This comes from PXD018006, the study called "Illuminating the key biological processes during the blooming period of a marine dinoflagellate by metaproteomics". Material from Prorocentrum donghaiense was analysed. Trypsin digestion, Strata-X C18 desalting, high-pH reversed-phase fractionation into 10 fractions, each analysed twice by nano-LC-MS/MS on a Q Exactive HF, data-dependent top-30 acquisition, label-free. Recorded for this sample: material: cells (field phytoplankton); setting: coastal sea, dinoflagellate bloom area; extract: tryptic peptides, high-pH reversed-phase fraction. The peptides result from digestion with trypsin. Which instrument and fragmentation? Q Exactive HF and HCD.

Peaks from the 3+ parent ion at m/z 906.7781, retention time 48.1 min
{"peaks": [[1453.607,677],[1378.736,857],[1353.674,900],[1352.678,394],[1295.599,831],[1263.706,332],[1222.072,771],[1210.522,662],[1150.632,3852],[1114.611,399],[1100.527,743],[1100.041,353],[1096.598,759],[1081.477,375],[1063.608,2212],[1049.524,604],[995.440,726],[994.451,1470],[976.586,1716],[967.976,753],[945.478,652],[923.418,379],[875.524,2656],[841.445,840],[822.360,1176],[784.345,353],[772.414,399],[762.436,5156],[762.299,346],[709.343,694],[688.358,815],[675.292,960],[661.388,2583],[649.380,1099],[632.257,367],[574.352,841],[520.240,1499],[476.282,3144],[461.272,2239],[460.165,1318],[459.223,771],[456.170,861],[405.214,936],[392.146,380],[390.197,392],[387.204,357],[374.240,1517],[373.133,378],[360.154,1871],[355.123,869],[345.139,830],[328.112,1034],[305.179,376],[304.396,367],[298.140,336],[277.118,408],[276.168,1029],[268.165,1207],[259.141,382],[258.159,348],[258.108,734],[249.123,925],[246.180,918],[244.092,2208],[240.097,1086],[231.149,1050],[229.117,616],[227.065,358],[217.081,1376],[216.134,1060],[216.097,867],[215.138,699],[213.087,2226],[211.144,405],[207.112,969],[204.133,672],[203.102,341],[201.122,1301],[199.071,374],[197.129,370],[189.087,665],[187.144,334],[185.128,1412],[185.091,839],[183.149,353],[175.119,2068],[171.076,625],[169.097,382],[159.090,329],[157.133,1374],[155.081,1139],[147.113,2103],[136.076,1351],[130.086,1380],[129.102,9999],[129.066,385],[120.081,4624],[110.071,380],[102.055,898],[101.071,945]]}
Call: unassigned
Precursor neutral mass: 2717.312 Da